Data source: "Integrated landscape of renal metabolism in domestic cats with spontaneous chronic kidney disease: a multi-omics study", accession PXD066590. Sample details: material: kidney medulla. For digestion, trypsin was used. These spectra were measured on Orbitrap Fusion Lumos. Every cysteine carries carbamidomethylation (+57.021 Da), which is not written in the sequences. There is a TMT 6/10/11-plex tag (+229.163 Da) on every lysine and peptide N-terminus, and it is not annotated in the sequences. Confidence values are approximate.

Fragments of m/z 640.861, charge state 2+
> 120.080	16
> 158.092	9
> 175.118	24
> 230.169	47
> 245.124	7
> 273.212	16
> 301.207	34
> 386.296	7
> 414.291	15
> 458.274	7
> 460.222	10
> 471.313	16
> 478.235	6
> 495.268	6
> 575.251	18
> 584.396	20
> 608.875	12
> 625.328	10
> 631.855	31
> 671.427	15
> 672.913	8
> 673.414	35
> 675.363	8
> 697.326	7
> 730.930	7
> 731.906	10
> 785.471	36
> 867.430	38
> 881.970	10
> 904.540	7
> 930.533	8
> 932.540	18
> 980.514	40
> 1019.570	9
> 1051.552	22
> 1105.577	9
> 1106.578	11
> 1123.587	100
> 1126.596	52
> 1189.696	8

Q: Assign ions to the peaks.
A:
175.118,y1 +R
697.326,y6
867.430,y8 +GL
980.514,y9 +L
301.207,b1 +A
414.291,b2 +L
471.313,b3 +G
584.396,b4 +L
671.427,b5 +S
785.471,b6 +N
932.540,b7 +F
1019.570,b8 +S
158.092,y1-NH3
245.124,y2-NH3
478.235,y4-H2O
273.212,a1
386.296,a2
904.540,a7
631.855,precursor-H2O++
120.080,immonium F
230.169,intact tag

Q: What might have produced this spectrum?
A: ALGLSNFSSR [near certain, 99%]

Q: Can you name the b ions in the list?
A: b1, b2, b3, b4, b5, b6, b7 and b8.

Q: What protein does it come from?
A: Aldo-keto reductase family 1 member A1 (AKR1A1, A0ABI8A098), residues 164 to 173.

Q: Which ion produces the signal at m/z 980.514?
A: The ion observed at m/z 980.514 is y9. It represents the last 9 residues (LGLSNFSSR), charge 1+.

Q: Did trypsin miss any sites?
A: Count: 0.